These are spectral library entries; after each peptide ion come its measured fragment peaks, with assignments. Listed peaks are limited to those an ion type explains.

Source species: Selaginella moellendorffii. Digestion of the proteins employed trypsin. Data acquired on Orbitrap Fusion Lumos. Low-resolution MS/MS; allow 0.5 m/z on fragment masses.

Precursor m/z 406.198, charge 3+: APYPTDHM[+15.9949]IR
169.16   31 b2
332.25   30 b3
350.39   184 y8³⁺
382.79   999 y9³⁺ or b7-H2O²⁺
443.48   305 y7²⁺
525.06   653 y8²⁺
573.62   259 y9²⁺
Assignment confidence: confident, 99%

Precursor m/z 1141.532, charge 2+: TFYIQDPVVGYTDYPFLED
620.48   434 y5
621.42   124 y5+i
653.48   53 b5
768.53   118 b6
769.59   52 b6+i
783.59   220 y6
784.61   69 y6+i
898.67   85 y7
964.70   342 b8
965.70   183 b8+i
999.70   338 y8
1000.70   160 y8+i
1045.81   116 b9-H2O
1063.80   999 b9
1064.76   528 b9+i
1120.86   81 b10
1121.83   68 b10+i
1162.74   58 y9
1201.82   61 y10-H2O
1219.81   929 y10
1220.80   555 y10+i
1283.91   475 b11
1284.91   287 b11+i
1318.90   448 y11
1319.88   274 y11+i
1385.06   174 b12
1385.92   136 b12+i
1499.99   230 b13
1501.03   176 b13+i
1515.02   162 y13
1516.01   135 y13+i
1630.10   119 y14
1631.11   82 y14+i
1645.16   48 b14-H2O
1663.09   578 b14
1664.12   568 b14+i
1907.25   67 b16
1908.28   57 b16+i
Assignment confidence: confident, 99%